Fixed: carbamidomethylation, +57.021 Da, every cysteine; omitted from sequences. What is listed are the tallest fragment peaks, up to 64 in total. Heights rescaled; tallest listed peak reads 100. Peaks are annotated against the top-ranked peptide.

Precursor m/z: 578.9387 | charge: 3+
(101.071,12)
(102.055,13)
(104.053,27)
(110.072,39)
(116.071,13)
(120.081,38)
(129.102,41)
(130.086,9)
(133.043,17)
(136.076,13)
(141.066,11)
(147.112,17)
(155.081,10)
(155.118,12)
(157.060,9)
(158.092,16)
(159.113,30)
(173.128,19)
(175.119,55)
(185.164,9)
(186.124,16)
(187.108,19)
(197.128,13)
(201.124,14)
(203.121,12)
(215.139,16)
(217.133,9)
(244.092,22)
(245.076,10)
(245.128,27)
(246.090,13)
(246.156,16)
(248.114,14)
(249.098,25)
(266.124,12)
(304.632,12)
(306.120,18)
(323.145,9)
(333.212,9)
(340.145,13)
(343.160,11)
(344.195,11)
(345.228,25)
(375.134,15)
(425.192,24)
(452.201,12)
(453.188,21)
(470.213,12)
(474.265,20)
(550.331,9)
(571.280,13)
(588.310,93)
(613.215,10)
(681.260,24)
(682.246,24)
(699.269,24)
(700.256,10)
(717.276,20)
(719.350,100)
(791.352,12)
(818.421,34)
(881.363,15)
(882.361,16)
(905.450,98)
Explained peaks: 175.12 y1 +R | 246.16 y2 +A | 345.23 y3 +V | 474.27 y4 +E | 588.31 y5 +N | 719.35 y6 +M | 818.42 y7 +V | 905.45 y8 +S | 266.12 b2 +QH | 323.15 b3 +G | 470.21 b4 +F | 717.28 b6 +CS | 158.09 y1-NH3 | 571.28 y5-NH3 | 248.11 b2-H2O | 249.10 b2-NH3 | 306.12 b3-NH3 | 452.20 b4-H2O | 453.19 b4-NH3 | 613.22 b5-NH3 | 699.27 b6-H2O | 700.26 b6-NH3 | 101.07 a1 | 159.11 internal-SV-CO | 173.13 internal-SI-CO | 187.11 internal-SV | 201.12 internal-SI | 244.09 internal-NE | 246.09 internal-MN | 343.16 internal-NEV | 375.13 internal-MNE | 102.06 immonium E | 104.05 immonium M | 110.07 immonium H | 120.08 immonium F | 133.04 immonium C(cam)
Best candidate: QHGFCSISVMNEVAR
Chance of being right: 0.99
Alternative assignments: none close
Organism: Neurospora crassa; Stretches of unproven order: Q1-H2, C5-S6

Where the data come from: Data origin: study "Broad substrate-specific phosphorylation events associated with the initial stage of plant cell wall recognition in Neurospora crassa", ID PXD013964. organism=Neurospora crassa. The protease used was trypsin. Acquisition instrument: Q Exactive.